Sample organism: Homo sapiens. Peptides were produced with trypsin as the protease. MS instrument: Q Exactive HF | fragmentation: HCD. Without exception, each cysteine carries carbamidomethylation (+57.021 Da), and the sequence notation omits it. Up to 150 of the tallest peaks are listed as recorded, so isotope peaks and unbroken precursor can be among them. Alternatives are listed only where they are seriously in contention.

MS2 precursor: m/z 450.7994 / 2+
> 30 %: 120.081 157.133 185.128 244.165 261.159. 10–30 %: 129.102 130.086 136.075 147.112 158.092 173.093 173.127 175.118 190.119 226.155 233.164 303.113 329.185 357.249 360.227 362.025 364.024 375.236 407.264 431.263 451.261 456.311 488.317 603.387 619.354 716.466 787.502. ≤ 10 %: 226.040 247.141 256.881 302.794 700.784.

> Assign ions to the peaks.
147.112: y1+ +K, 244.165: y2+ +P, 357.249: y3+ +L, 456.311: y4+ +V, 603.387: y5+ +F, 716.466: y6+ +L, 787.502: y7+ +A, 185.128: b2+ +LA, 129.102: y1-H2O+, 130.086: y1-NH3+, 226.155: y2-H2O+, 157.133: a2+, 233.164: int(LF-CO), 261.159: int(LF), 360.227: int(LFV), 431.263: int(ALFV), 120.081: Imm-F

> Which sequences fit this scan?
LALFVLPK
Assignment confidence: very high

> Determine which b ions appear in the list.
b2.

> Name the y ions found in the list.
y1, y2, y3, y4, y5, y6 and y7.

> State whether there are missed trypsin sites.
The peptide contains none.

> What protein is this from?
Zinc finger protein 75A (ZNF75A, Q96N20), residues 33 to 40 (shared; other genes: 1).